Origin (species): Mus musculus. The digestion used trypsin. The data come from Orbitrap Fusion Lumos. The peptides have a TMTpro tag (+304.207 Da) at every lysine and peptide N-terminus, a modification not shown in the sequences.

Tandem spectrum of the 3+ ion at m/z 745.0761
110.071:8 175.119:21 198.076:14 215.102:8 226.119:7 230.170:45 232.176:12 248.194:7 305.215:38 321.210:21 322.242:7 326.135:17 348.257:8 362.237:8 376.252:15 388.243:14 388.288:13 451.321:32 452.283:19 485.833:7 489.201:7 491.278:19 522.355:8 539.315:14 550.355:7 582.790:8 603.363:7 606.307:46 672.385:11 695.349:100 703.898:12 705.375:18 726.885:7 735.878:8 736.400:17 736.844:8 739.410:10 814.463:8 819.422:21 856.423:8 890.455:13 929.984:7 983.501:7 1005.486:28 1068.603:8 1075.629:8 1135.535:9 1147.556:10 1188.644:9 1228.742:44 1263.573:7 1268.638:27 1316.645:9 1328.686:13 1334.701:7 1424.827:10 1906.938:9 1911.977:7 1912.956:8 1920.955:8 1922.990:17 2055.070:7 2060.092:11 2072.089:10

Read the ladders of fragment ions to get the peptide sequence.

Precursor m/z = 745.0761, charge = 3+, neutral mass = 2232.206 Da.

Stepping through the b ions from the N-terminus, beginning from a proton (1.007):
b1 376.252: +375.245 = A with the terminal +304.21
b2 491.278: +115.026 = D
b3 606.307: +115.029 = D
b4 705.375: +99.068 = V
b5 819.422: +114.047 = N
b6 890.455: +71.033 = A
b7 1005.486: +115.031 = perhaps D
b9 1263.573: +258.087 = perhaps E + E
Delta (MH+ - H2O - last b): 951.63 = an unread stretch

Putting the steps together: ADDVNA{115.031}{258.087}{951.63}. This is not a full sequence.

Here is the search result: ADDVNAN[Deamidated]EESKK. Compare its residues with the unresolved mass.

115.031 = N[Deamidated] (calculated 115.027)
258.087 = EE (calculated 258.085)
951.63 = SK[TMTpro]K[TMTpro] (calculated 951.636)
The whole peptide comes to 2232.206 Da, against 2232.206 measured.

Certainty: confident
Ion assignments:
intact tag 305.215
a1 348.257
b1 376.252
y1 451.321
y3^2+ 485.833
b2 491.278
y4^2+ 550.355
b3 606.307
y6^2+ 672.385
b4 705.375
prec-NH3^3+ 739.410
y9^2+ 814.463
b5 819.422
b6 890.455
b7 1005.486
y5 1228.742
b9 1263.573